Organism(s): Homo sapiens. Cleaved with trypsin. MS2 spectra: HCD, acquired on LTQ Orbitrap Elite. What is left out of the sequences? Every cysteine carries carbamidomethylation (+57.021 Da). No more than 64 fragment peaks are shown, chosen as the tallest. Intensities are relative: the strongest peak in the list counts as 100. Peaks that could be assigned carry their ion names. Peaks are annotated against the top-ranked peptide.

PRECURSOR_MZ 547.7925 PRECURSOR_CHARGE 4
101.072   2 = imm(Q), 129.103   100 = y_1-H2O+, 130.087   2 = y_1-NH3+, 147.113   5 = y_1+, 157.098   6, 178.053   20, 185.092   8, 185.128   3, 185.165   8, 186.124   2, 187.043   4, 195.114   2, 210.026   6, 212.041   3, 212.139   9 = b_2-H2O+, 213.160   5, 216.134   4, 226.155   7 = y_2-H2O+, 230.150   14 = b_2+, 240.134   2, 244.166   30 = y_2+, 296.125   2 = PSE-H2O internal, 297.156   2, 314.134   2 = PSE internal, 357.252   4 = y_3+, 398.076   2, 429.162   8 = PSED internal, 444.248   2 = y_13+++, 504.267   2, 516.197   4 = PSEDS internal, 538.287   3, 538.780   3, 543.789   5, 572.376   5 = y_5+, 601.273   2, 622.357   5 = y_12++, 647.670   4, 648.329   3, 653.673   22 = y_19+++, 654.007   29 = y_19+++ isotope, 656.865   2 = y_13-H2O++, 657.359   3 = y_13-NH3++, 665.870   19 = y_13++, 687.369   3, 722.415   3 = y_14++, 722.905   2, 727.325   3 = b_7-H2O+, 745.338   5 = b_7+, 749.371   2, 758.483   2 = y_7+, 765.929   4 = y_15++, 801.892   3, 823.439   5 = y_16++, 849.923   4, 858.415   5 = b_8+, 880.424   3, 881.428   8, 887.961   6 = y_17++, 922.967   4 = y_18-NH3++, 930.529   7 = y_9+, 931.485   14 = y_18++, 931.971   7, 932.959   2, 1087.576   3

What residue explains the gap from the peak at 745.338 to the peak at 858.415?
The peaks are 113.077 apart, matching leucine or isoleucine (L/I) with residue mass 113.084.

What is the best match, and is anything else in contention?
TKPSEDSLSGQKGDSVSKLPK
Confidence: secure

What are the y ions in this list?
y1, y2, y3, y5, y7, y9, y12, y13, y14, y15, y16, y17, y18 and y19.

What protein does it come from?
RNA-binding protein FXR2 (FXR2, P51116), residues 631 to 651.